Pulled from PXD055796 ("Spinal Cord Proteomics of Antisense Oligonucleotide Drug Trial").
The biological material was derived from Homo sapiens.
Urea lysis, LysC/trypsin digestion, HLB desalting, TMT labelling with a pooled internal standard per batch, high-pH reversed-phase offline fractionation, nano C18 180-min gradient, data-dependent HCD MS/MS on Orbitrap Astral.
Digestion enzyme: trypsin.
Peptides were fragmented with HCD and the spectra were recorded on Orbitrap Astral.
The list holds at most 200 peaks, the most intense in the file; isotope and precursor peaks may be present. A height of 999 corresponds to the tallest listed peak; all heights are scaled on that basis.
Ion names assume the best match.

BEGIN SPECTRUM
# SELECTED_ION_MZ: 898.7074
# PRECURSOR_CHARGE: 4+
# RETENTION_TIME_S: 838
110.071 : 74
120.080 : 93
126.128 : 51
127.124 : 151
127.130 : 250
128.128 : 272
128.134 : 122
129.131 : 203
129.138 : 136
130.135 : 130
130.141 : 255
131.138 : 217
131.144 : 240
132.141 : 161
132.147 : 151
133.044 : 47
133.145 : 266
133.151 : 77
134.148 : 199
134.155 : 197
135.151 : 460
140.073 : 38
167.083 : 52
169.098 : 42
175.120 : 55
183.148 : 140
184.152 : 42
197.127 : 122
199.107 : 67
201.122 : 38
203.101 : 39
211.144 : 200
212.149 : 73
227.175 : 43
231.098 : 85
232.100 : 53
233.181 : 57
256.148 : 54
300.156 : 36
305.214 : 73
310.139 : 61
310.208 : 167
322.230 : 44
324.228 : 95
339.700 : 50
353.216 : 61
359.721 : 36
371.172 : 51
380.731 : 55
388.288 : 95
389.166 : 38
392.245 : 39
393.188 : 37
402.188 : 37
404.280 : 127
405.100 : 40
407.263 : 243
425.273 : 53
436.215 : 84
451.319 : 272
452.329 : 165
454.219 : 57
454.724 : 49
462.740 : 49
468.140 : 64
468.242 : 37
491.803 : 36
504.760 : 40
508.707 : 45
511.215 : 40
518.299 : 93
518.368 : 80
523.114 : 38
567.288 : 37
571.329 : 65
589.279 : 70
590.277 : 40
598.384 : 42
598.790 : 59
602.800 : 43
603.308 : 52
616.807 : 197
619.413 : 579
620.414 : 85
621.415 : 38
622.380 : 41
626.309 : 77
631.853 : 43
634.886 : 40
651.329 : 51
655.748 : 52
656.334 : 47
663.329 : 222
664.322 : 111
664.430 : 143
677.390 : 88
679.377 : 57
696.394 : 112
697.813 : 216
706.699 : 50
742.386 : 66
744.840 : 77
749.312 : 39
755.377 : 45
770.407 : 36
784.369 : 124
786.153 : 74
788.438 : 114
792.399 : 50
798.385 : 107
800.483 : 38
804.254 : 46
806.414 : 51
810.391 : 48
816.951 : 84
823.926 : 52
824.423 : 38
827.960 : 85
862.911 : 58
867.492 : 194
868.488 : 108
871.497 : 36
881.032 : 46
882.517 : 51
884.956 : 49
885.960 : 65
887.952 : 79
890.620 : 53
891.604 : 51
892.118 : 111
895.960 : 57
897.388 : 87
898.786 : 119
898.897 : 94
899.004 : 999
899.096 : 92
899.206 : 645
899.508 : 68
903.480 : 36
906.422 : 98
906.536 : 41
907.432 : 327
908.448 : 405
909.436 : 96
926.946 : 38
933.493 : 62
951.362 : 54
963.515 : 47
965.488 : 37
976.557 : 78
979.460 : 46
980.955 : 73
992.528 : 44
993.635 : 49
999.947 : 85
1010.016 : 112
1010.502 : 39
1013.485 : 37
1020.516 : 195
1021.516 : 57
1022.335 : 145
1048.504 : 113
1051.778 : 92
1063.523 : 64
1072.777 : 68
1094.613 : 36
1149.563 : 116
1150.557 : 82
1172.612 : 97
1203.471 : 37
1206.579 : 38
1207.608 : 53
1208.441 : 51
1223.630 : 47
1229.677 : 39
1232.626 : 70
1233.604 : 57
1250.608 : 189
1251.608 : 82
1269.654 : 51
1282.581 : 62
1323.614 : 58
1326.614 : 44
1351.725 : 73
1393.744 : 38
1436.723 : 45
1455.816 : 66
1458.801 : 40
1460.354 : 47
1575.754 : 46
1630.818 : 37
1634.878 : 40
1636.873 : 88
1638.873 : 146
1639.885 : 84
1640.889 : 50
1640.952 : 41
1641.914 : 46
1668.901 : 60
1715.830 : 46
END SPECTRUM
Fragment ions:
619.413  y3
135.151  tag reporter
907.432  b5
128.128  tag reporter
451.319  y1
133.145  tag reporter
130.141  tag reporter
127.130  tag reporter
131.144  tag reporter
131.138  tag reporter
129.131  tag reporter
134.148  tag reporter
616.807  b8-H2O++
134.155  tag reporter
1020.516  b6
1250.608  b8
310.208  y3++
132.141  tag reporter
132.147  tag reporter
127.124  tag reporter
129.138  tag reporter
130.135  tag reporter
128.134  tag reporter
1149.563  b7
1010.016  y16++
324.228  int PLL
677.390  b3
620.414  y3 13C
1150.557  b7 13C
1251.608  b8 13C
133.151  tag reporter
305.214  intact tag
589.279  y8-NH3++
885.960  y14-H2O++
353.216  int AAPI
1323.614  y9
454.219  b5++
1021.516  b6 13C
425.273  int TPLL
823.926  y12++
126.128  tag reporter
792.399  b4
454.724  b5++ 13C
133.044  immonium C(cam)
1436.723  y10
992.528  a6
621.415  y3 13C2
824.423  y12++ 13C
Candidate: [Acetyl]-SDK[TMTpro]DDIETPLLTEAAPILEDGNC[Carbamidomethyl]EPAK[TMTpro] (probable)
Modified residues: acetylation on the N-terminus, a TMTpro tag on K3, carbamidomethylation on C23 and a TMTpro tag on K27; Molecular formula: C142[13C]14H253N33[15N]4O56S; Bonds covered: 12 of 26; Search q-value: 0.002; From protein: Protein FAM114A2 (FAM114A2, Q9NRY5); Residues: 2-28; Species: Homo sapiens; Neutral mass: 3590.800 Da